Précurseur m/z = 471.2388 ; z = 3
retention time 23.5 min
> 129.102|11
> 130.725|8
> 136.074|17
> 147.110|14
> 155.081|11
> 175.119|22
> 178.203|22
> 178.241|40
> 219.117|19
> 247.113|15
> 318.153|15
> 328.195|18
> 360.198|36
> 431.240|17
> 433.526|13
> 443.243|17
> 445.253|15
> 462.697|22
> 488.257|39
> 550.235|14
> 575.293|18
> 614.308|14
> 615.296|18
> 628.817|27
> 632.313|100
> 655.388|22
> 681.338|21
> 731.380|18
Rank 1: M(+15.99)VASYLVGSGAGGAR [99%]
Modified residues: oxidation on M1; Calculated monoisotopic mass: 1410.6925 Da; Error: +1.4 ppm; Intensity explained: 61%; Bonds covered: 9 of 14; Order not fixed by the main ion series: M1-V2, S4-L6, G12-A14
Fragment assignments:
y1 175.12
y4 360.20
y5 431.24
y6 488.26
y7 575.29
y8 632.31
y9 731.38
b2 247.11
b3 318.15
b6 681.34
y8-H2O 614.31
y8-NH3 615.30
b5-H2O 550.24
a2 219.12
immonium Y 136.07

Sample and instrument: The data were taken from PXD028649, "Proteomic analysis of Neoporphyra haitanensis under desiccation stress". The biological source of the sample is Pyropia haitanensis. Recorded for this sample: material: thalli; treatment: desiccation to 5% relative water content. The protease here was trypsin. The measurements used Orbitrap Fusion Lumos as the mass spectrometer and HCD for fragmentation.